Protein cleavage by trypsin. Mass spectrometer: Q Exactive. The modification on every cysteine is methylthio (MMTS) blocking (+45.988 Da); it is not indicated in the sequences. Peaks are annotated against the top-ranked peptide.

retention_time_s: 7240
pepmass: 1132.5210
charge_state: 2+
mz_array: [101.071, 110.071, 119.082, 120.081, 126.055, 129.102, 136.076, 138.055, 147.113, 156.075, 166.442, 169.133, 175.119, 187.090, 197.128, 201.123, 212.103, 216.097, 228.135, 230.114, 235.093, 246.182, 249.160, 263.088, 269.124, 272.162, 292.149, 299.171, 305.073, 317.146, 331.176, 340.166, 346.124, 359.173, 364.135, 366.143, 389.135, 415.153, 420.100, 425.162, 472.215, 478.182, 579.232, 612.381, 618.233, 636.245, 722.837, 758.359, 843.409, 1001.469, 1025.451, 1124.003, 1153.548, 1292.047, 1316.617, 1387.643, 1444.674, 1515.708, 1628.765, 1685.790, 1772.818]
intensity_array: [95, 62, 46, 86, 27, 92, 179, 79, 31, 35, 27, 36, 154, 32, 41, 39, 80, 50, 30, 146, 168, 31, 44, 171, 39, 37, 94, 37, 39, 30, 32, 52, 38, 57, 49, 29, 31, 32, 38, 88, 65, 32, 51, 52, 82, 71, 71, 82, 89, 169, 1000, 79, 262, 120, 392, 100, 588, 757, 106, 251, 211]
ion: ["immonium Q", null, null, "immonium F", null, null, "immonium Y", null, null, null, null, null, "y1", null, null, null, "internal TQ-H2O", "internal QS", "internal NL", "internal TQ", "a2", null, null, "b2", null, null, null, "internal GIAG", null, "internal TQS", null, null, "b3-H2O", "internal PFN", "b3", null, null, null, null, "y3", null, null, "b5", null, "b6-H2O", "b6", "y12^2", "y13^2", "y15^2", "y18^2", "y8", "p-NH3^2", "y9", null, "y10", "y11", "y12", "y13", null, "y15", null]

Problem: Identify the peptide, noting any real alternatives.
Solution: CLTQSGIAGAYKPFNLETCR (confidence 0.99)

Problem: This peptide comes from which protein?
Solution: Sorcin (SRI, A0A8V0XPG3), residues 167 to 186; it is shared, with other genes numbering 1.